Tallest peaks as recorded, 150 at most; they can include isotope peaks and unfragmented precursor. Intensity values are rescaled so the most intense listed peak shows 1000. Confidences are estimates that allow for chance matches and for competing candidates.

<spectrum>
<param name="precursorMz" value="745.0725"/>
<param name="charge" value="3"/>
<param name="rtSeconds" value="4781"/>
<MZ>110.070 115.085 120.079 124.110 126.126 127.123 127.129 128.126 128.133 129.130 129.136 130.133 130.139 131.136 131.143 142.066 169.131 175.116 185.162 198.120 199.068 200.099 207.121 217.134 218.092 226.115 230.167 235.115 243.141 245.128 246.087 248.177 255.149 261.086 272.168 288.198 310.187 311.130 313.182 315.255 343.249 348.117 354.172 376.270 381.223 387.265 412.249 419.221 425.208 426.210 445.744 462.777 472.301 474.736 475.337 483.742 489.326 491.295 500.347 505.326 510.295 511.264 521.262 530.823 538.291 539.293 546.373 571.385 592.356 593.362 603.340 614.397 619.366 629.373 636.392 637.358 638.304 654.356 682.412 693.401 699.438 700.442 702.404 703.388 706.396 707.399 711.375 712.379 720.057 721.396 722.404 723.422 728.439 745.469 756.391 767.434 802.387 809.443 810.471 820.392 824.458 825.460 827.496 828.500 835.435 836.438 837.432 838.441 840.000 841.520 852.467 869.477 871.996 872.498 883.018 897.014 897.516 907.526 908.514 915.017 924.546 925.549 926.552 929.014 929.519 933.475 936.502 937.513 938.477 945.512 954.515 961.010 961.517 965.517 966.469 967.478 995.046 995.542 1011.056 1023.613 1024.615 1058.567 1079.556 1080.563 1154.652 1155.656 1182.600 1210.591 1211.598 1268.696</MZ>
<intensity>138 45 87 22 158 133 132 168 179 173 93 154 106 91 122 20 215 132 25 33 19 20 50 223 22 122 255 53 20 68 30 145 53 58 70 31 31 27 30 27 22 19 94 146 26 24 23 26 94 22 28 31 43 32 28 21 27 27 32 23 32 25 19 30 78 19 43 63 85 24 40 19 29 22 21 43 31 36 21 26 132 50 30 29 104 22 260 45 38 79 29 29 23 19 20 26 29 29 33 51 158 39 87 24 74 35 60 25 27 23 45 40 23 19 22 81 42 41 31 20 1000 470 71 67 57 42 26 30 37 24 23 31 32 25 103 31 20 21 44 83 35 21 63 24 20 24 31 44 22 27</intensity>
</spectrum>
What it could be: {"IMESFK[TMT6plex]NMVPQQALVIR": "99%"}
Mods: a TMT 6/10/11-plex tag on K6 | Matched intensity: 59% | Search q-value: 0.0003 | Precursor neutral mass: 2232.196 Da
Peak identities:
  120.079 imm F
  126.126 reporter ion
  127.123 reporter ion
  127.129 reporter ion
  128.126 reporter ion
  128.133 reporter ion
  129.130 reporter ion
  129.136 reporter ion
  130.133 reporter ion
  130.139 reporter ion
  131.136 reporter ion
  131.143 reporter ion
  175.116 y1
  217.134 a2
  230.167 whole tag
  245.128 b2
  288.198 y2
  313.182 internal QAL
  348.117 internal MES
  354.172 internal PQQ
  387.265 y3
  412.249 internal QALV
  425.208 internal PQQA
  426.210 internal PQQA M+1
  462.777 y8(2+)
  500.347 y4
  538.291 internal PQQAL
  539.293 internal PQQAL M+1
  571.385 y5
  592.356 internal SFK[TMT6plex]
  593.362 internal SFK[TMT6plex] M+1
  603.340 internal K[TMT6plex]NM
  619.366 internal FK[TMT6plex]N
  637.358 internal PQQALV
  682.412 y6-17
  699.438 y6
  700.442 y6 M+1
  702.404 internal K[TMT6plex]NMV
  706.396 internal SFK[TMT6plex]N
  707.399 internal SFK[TMT6plex]N M+1
  721.396 internal ESFK[TMT6plex]
  722.404 internal ESFK[TMT6plex] M+1
  810.471 y7-17
  827.496 y7
  828.500 y7 M+1
  907.526 y8-17
  924.546 y8
  925.549 y8 M+1
  926.552 y8 M+2
  965.517 b6
  995.046 y15(2+)
  995.542 y15(2+) M+1
  1023.613 y9
  1024.615 y9 M+1
  1079.556 b7
  1080.563 b7 M+1
  1154.652 y10
  1155.656 y10 M+1
  1182.600 a8
  1210.591 b8
  1211.598 b8 M+1
  1268.696 y11

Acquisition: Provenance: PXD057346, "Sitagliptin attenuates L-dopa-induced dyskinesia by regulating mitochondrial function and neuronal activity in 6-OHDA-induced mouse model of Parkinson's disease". The sample is from Mus musculus. The sample: run type: fraction series; material: striatum; mixed conditions: vehicle + L-dopa and sitagliptin + L-dopa; fraction: fraction 01. The proteins had been digested by trypsin. MS2 spectra: HCD, acquired on Orbitrap Exploris 240.